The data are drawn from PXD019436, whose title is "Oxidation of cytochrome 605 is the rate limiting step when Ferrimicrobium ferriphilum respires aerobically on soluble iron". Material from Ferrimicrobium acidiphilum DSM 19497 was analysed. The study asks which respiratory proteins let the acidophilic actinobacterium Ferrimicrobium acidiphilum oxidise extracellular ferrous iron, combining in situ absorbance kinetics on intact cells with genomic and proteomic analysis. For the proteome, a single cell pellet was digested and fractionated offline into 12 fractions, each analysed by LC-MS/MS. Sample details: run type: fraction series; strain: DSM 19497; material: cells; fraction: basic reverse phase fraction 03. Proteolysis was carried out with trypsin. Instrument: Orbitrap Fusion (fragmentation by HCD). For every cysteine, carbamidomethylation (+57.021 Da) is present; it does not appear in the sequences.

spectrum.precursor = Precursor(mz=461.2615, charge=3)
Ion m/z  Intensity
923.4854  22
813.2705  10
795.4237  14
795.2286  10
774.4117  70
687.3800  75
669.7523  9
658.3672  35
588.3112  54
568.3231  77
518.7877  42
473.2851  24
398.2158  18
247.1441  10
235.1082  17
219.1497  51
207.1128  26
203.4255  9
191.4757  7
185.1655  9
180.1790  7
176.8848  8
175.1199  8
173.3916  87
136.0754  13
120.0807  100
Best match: FVVLGAHGQLGQR
Certainty: confident
Runners-up: nothing close
Mods: none; Formula: C62H100N20O16; Calculated monoisotopic mass: 1380.7626 Da; Error: +0.0 ppm; Explained intensity: 49%; Bond coverage: 7 of 12; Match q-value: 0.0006; Neutral mass: 1380.763 Da; Stretches of unproven order: F1-V2, G5-A6, G8-Q9, L10-Q12
What each peak is: immonium F = 120.0807, y1+ = 175.1199, a2+ = 219.1497, b2+ = 247.1441, y7++ = 398.2158, y4+ = 473.2851, y10++ = 518.7877, y11++ = 568.3231, y6+ = 658.3672, y7+ = 795.4237, y9+ = 923.4854